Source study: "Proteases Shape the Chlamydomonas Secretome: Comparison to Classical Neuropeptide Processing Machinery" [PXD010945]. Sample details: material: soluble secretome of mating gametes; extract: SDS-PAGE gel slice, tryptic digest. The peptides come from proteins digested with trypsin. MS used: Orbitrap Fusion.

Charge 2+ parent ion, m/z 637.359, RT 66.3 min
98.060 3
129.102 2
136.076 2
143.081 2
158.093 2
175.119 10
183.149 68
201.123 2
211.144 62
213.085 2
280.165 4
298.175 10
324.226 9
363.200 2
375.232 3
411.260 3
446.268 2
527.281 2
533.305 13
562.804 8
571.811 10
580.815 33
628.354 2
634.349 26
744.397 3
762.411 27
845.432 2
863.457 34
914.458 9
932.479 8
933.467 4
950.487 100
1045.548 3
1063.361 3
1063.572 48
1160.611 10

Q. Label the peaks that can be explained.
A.
- 175.12: y1
- 375.23: y3
- 446.27: y4
- 533.31: y5
- 634.35: y6
- 762.41: y7
- 863.46: y8
- 950.49: y9
- 1063.57: y10
- 1160.61: y11
- 580.82: y11^2
- 211.14: b2
- 324.23: b3
- 411.26: b4
- 158.09: y1-NH3
- 744.40: y7-H2O
- 932.48: y9-H2O
- 933.47: y9-NH3
- 1045.55: y10-H2O
- 571.81: y11-H2O^2
- 183.15: a2
- 628.35: prec-H2O^2
- 201.12: internal LS
- 280.17: internal PLS-H2O
- 298.18: internal PLS
- 527.28: internal PLSTQ

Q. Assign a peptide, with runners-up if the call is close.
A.
* LPLSTQTSASLR | confident

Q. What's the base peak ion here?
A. The signal at m/z 950.487 is annotated y9: the last 9 residues (STQTSASLR), charge 1+.

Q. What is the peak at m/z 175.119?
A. That's y1 at m/z 175.119, in other words the last residue (R), charge 1+.

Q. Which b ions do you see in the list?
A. b2, b3 and b4.